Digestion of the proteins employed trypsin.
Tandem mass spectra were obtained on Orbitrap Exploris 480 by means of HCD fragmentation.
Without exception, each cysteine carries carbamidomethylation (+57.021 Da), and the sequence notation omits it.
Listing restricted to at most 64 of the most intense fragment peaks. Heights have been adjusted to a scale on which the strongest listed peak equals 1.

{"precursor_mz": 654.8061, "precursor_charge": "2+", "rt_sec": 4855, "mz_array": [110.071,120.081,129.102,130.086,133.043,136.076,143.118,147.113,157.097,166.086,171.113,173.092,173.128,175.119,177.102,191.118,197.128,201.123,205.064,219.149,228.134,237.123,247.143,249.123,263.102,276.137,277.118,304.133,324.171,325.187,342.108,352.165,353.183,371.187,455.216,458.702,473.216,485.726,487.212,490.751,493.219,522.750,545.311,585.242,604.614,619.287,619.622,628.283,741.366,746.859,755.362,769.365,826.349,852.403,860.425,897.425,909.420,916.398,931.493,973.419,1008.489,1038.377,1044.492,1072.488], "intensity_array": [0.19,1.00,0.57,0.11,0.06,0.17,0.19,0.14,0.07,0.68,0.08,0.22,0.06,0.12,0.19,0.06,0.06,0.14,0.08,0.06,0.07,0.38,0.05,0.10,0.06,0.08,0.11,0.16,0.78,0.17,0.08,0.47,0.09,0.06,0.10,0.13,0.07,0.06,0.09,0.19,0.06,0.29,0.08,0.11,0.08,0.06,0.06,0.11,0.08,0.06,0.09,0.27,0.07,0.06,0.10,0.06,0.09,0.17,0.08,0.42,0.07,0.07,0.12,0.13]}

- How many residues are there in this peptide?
  Length: 12 residues.

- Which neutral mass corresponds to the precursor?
  Multiplying (m/z − 1.00728) by 2 gives a neutral mass of 1307.598 Da.

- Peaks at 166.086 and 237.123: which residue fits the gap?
  Delta = 71.037; match: alanine (A) (residue mass 71.037).

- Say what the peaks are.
  y1: 166.086
y2: 237.123
b5: 585.242
b7: 769.365
b8: 916.398
b8++: 458.702
b9: 973.419
b9++: 487.212
b10: 1072.488
b8-CH4SO: 852.403
b9-CH4SO: 909.420
b10-CH4SO: 1008.489
a2: 177.102
a7: 741.366
a10: 1044.492
int. GVA: 228.134
int. M[Oxidation]GV: 304.133
immonium H: 110.071
immonium F: 120.081

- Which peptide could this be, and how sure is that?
  FGENHAIM[Oxidation]GVAF
Probability correct: 99%

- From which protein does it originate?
  Rhodopsin (RHO, P02699), residues 148 to 159.

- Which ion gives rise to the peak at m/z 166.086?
  m/z 166.086 is assigned as y1, that is, the last residue (F), charge 1+.

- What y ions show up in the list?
  y1 and y2.

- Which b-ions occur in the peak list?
  b5, b7, b8, b9 and b10.